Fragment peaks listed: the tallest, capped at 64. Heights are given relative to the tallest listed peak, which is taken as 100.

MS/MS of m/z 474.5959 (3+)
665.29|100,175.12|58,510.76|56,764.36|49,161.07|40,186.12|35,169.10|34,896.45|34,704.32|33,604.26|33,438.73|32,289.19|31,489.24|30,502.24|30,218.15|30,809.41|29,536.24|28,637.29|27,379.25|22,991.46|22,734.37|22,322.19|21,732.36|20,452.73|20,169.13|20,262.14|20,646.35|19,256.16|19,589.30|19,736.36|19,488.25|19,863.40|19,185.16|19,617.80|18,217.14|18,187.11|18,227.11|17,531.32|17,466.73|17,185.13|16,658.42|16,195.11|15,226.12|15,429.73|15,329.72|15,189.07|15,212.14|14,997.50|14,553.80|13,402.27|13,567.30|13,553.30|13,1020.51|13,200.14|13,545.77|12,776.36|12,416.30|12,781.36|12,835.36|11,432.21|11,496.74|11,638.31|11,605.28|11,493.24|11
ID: SRYEEVK[+57.0215]AIAAK
Confidence: 75%
Not ruled out: -
Precursor neutral mass: 1420.766 Da
Labelled peaks: 218.15 -> y2, 289.19 -> y3, 402.27 -> y4, 658.42 -> y6, 329.72 -> y6(2+), 379.25 -> y7(2+), 536.24 -> b4, 665.29 -> b5, 764.36 -> b6, 1020.51 -> b8, 510.76 -> b8(2+), 567.30 -> b9(2+), 200.14 -> y2-H2O, 227.11 -> b2-NH3, 466.73 -> b7-NH3(2+), 502.24 -> b8-NH3(2+), 637.29 -> a5, 736.36 -> a6, 256.16 -> AIA internal

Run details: Derived from Cupriavidus metallidurans CH34. Sample conditions: medium: Tris-buffered mineral salt medium with sodium gluconate. Peptides were generated by digestion with trypsin. Mass spectrometer: Orbitrap Exploris 480. Fragmentation method: HCD.